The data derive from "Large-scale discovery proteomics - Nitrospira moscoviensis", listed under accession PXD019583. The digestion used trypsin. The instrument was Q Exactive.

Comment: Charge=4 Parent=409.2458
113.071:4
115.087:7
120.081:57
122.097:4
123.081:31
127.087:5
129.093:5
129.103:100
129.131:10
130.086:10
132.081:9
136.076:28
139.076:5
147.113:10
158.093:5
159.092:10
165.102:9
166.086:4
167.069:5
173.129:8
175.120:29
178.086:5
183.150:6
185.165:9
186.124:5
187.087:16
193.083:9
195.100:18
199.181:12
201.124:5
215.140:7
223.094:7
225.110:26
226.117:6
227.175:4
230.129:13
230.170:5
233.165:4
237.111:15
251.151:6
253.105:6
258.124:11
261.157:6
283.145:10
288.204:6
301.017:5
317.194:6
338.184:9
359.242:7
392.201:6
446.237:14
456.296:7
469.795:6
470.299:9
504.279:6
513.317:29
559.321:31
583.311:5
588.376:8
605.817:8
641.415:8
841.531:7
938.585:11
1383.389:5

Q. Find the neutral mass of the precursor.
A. 1632.954 Da, obtained as 4 × (m/z − 1.00728).

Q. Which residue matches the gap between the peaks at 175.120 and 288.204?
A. The match is leucine or isoleucine (L/I): gap 113.084, residue mass 113.084.

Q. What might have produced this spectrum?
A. MKVSLHPSIKGPALR
Match probability: 0.99

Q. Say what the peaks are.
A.
y(1)-NH3	158.093
y(1)	175.120
y(2)	288.204
int(SLH)	338.184
y(3)	359.242
y(4)	456.296
y(9)++	469.795
y(5)	513.317
y(6)	641.415
y(8)	841.531
y(9)	938.585

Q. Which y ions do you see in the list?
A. y1, y2, y3, y4, y5, y6, y8 and y9.

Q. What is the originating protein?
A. Proteasome-associated ATPase (arc, A0A0K2GG68), residues 126 to 140.